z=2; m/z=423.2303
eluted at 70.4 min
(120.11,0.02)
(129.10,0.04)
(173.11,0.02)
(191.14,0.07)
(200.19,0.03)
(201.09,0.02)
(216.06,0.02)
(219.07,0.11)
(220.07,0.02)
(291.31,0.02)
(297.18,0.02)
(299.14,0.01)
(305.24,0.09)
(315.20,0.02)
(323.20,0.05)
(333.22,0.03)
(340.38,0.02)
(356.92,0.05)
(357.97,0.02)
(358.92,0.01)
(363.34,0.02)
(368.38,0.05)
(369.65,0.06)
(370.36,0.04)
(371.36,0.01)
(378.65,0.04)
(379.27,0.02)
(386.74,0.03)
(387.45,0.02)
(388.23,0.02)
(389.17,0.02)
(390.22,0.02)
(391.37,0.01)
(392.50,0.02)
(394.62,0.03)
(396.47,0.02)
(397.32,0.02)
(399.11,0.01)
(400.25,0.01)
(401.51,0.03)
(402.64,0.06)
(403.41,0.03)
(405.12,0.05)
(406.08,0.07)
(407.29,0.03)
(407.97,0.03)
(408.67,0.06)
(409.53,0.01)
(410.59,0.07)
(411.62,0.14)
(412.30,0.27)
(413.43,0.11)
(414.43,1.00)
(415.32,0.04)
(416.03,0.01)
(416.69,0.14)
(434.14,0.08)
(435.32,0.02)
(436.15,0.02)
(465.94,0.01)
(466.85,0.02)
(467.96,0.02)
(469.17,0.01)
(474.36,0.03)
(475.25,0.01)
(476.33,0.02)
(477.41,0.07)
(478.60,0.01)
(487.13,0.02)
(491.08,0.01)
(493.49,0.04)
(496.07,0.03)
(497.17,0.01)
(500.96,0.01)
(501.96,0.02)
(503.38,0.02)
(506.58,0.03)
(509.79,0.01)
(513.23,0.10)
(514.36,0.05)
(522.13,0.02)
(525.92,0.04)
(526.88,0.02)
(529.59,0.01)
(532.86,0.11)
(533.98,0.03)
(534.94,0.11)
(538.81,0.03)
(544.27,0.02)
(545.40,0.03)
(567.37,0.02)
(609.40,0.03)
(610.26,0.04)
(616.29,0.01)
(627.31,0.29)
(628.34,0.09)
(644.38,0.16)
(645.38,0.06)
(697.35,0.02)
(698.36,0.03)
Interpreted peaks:
  191.14 a2
  219.07 b2
  297.18 y3-H2O
  305.24 a3 or y6-H2O 2+
  333.22 b3
  412.30 y4
  414.43 precursor-H2O 2+
  434.14 b4
  435.32 b4 13C
  513.23 y5
  514.36 y5 13C
  627.31 y6
  698.36 y7
Best candidate: FANTPPKA (confidence 99%)
Molecular formula: C39H60N10O11
Calculated mass: 844.4443 Da
Explained intensity: 42%
Backbone bonds with an ion: 4 of 7
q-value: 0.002
Residues the ladder does not order: P5-A8

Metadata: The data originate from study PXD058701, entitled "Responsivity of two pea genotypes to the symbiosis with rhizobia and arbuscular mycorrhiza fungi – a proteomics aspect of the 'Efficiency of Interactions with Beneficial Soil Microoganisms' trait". Source species: Lathyrus oleraceus. The study compares root proteome responses of a highly symbiotically responsive pea genotype (k-8274) and a low-responsive genotype (k-3358) grown in non-sterile soil. Plants were left uninoculated, given mineral nitrogen, inoculated with rhizobia, or co-inoculated with rhizobia and arbuscular mycorrhizal fungi, and roots were harvested after four weeks. This deposit holds only a subset of runs (control and rhizobia plus AMF). Roots ground frozen, phenol extraction with methanol/ammonium acetate precipitation, TCEP/iodoacetamide, trypsin digestion, C18 stage-tip cleanup; label-free nanoLC (PepMap C18) DDA on LTQ-Orbitrap XL. Recorded for this sample: strain: k-8274 (cv. Vendevil, highly responsive); material: root; treatment: Rhizobium leguminosarum bv. viciae RCAM 1026 + arbuscular mycorrhizal fungi; time: 4 weeks growth; medium: non-sterile soil. Proteins were proteolysed with trypsin. Peptides were fragmented with CID. Low-resolution MS/MS; allow 0.5 m/z on fragment masses.